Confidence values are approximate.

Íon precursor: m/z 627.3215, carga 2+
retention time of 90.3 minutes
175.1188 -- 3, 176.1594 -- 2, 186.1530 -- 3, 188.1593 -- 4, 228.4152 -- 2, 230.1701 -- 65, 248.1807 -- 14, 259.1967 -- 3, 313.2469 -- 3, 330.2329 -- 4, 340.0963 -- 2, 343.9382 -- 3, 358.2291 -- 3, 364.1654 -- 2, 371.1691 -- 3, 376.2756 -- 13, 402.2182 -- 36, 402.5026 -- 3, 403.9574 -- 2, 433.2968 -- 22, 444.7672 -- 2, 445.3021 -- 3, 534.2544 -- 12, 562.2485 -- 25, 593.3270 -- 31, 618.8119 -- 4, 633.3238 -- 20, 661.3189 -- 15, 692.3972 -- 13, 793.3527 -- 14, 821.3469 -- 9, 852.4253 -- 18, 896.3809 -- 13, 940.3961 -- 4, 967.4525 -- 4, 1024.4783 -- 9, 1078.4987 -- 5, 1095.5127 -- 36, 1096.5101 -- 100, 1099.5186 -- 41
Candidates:
1. (tmt)-GDC(cam)VC(cam)GK(tmt) (almost certain, 99%)
Mass error: -2.0 ppm; Matched intensity: 53%; Backbone bonds with an ion: 6 of 6; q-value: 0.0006; Protein match: Integrin beta-6 (ITGB6, P18564); Organism: Homo sapiens; Residues whose order the peaks leave open: none
Peaks accounted for: 376.28 y1 +K(tmt), 433.30 y2 +G, 593.33 y3 +C(cam), 692.40 y4 +V, 852.43 y5 +C(cam), 967.45 y6 +D, 402.22 b2 +(tmt)-GD, 562.25 b3 +C(cam), 661.32 b4 +V, 821.35 b5 +C(cam), 259.20 a1, 534.25 a3, 633.32 a4, 793.35 a5, 618.81 parent-NH3^2+, 230.17 intact tag

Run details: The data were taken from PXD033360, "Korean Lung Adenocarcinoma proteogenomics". The sample originates from Homo sapiens. Proteolysis was carried out with trypsin. The measurements used Q Exactive as the mass spectrometer and HCD for fragmentation.